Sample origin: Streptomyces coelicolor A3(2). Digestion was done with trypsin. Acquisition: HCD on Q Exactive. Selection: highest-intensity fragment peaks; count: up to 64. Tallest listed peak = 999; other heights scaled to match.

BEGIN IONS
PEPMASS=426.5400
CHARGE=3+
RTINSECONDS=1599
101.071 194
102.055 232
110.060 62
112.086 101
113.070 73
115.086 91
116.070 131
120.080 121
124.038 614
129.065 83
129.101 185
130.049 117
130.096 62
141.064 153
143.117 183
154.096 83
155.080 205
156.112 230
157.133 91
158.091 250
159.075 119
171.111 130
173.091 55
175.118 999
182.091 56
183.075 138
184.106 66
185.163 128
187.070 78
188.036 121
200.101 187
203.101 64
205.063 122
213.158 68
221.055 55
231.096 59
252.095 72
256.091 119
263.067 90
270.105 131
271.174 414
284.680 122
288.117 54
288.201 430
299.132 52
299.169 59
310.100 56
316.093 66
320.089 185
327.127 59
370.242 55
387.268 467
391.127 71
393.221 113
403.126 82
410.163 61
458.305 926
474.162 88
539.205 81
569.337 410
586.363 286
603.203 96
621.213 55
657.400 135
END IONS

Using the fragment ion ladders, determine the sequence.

Precursor neutral mass is 1276.598 Da (m/z 426.5400, charge state 3+).

The y-ion series, read from the C-terminus, with a start of 19.018 (water plus a proton):
y1 175.118: +156.100 = R
y2 288.201: +113.083 = L/I
y3 387.268: +99.067 = V
y4 458.305: +71.037 = A
y5 586.363: +128.058 = Q
y6 657.400: +71.037 = A
Subtract the last y ion from the whole peptide (MH+): 620.21 = residues left unassigned

b ladder, read from the N-terminal end, beginning with a proton (1.007):
b2 205.063: +204.056 = a gap (could be G + M(+15.99), in either order)
b3 320.089: +115.026 = D
b4 391.127: +71.038 = A
b6 621.213: +230.086 = a gap (could be E + T, in either order)

So far the sequence reads <gap 204.056>DA<gap 230.086>AQAVLR, with masses in place of the unread parts. Leu and Ile weigh the same, so both are written L.

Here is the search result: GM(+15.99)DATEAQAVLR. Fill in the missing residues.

- GM(+15.99): calculated 204.057, observed 204.056
- TE: calculated 230.090, observed 230.086
Total: 1276.608 Da calculated, 1276.598 Da from the precursor.

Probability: 0.99
Peaks accounted for:
m/z 101.07: Imm-Q
m/z 102.06: Imm-E
m/z 112.09: Imm-R-17
m/z 141.06: b2-64
m/z 143.12: int AV-28
m/z 155.08: int AT-18
m/z 158.09: y1-17
m/z 159.08: int DA-28
m/z 171.11: int AV
m/z 173.09: int AT
m/z 175.12: y1
m/z 185.16: int VL-28
m/z 187.07: int DA
m/z 200.10: int AQ
m/z 203.10: int TE-28
m/z 205.06: b2
m/z 213.16: int VL
m/z 231.10: int TE
m/z 256.09: b3-64
m/z 263.07: int M(+15.99)D
m/z 270.11: int DAT-18
m/z 271.17: y2-17
m/z 288.12: int DAT
m/z 288.20: y2
m/z 299.17: int QAV
m/z 320.09: b3
m/z 327.13: b4-64
m/z 370.24: y3-17
m/z 387.27: y3
m/z 391.13: b4
m/z 458.31: y4
m/z 474.16: b5-18
m/z 569.34: y5-17
m/z 586.36: y5
m/z 603.20: b6-18
m/z 621.21: b6
m/z 657.40: y6